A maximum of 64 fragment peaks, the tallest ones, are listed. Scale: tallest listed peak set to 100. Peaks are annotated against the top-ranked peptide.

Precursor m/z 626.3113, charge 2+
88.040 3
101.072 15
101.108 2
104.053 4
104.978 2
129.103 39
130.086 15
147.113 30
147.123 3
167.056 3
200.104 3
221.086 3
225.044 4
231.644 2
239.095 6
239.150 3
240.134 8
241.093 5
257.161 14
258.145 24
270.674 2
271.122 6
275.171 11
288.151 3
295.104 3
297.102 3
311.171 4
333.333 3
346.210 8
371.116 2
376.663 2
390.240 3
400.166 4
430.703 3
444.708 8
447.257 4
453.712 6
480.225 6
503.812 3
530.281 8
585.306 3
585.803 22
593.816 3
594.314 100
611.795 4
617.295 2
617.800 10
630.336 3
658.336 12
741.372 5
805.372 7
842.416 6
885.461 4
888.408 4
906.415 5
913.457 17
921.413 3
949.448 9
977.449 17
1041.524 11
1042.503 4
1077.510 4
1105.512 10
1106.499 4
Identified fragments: precursor-CH4SO++ at 594.314 | y1-H2O+ at 129.103 | y1+ at 147.113 | y2-NH3+ at 258.145 | b8-CH4SO+ at 913.457 | b8+ at 977.449 | y1-NH3+ at 130.086 | imm. Q at 101.072 | y2-H2O+ at 257.161 | b5+ at 658.336 | y2+ at 275.171 | precursor-NH3++ at 617.800 | b9+ at 1105.512 | b4+ at 530.281 | b7-H2O++ at 444.708 | y3+ at 346.210 | b6+ at 805.372 | b7-CH4SO+ at 842.416 | b8-H2O++ at 480.225 | b2-NH3+ at 271.122 | b7++ at 453.712 | b6-CH4SO+ at 741.372 | b7+ at 906.415 | y4+ at 447.257 | imm. M at 104.053 | b7-H2O+ at 888.408 | b3-NH3+ at 400.166 | a5+ at 630.336 | b2+ at 288.151 | imm. K at 101.108
First choice: MRELQM(ox)TAQK (99%)
Calculated monoisotopic mass: 1250.6111 Da; Precursor error: -2.5 ppm; Cleavages seen: 7 of 9; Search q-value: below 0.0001; Stretches of unproven order: M1-R2, E3-L4

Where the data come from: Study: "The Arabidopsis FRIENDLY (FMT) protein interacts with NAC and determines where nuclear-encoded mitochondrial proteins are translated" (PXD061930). In terms of species, the sample is from Arabidopsis thaliana. Experimental condition: material: seedlings; time: 8 days growth, 6 h biotin labelling; medium: liquid medium; extract: streptavidin-purified biotinylated proteins, on-bead trypsin digest. Digestion protease: trypsin. Source instrument: Q Exactive Plus.